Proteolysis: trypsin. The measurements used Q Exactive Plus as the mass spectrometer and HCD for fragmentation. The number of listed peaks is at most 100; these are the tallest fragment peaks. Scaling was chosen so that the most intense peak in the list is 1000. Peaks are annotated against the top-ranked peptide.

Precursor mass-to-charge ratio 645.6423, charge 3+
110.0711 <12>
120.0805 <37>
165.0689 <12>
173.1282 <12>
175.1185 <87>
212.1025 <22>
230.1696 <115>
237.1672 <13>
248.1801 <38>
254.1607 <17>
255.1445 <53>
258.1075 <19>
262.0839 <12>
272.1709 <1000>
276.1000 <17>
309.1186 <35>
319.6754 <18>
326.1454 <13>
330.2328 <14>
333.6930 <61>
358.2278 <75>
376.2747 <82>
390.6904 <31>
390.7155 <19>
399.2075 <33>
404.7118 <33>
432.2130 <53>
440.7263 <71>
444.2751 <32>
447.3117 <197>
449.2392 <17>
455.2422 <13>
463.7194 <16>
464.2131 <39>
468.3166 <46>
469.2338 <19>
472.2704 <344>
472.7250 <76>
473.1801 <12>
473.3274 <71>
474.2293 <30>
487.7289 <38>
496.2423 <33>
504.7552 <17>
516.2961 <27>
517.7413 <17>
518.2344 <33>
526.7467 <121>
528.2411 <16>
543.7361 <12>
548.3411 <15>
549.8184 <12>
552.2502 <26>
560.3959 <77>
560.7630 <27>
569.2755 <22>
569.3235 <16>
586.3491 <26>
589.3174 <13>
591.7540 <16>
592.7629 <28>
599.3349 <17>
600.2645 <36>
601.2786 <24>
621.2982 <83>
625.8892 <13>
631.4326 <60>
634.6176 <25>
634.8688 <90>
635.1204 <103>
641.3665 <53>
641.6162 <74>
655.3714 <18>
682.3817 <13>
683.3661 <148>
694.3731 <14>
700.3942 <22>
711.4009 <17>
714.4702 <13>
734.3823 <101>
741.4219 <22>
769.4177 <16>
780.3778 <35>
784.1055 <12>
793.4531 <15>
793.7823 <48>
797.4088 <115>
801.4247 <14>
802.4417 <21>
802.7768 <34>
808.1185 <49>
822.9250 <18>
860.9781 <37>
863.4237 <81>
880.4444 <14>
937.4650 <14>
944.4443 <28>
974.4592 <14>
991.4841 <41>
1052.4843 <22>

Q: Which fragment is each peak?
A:
175.1185	y1 +R
272.1709	y2 +P
474.2293	y4 +SD
621.2982	y5 +F
734.3823	y6 +L
863.4237	y7 +E
432.2130	y7++
991.4841	y8 +Q
496.2423	y8++
358.2278	b1 +[TMT6plex]-Q
472.2704	b2 +N
569.3235	b3 +P
683.3661	b4 +N
797.4088	b5 +N
944.4443	b6 +M[Oxidation]
254.1607	y2-H2O
255.1445	y2-NH3
974.4592	y8-NH3
487.7289	y8-NH3++
455.2422	b2-NH3
780.3778	b5-NH3
880.4444	b6-CH4SO
330.2328	a1
444.2751	a2
655.3714	a4
769.4177	a5
212.1025	internal NP
258.1075	internal QE
262.0839	internal NM[Oxidation]
276.1000	internal M[Oxidation]Q
326.1454	internal NPN
473.1801	internal PNNM[Oxidation]
120.0805	imm F
230.1696	cleaved tag

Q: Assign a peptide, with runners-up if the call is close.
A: [TMT6plex]-QNPNNM[Oxidation]QELFSDPR
Assignment confidence: confident

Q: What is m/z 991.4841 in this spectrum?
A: At m/z 991.4841 the ion is y8, which denotes the last 8 residues (QELFSDPR), charge 1+.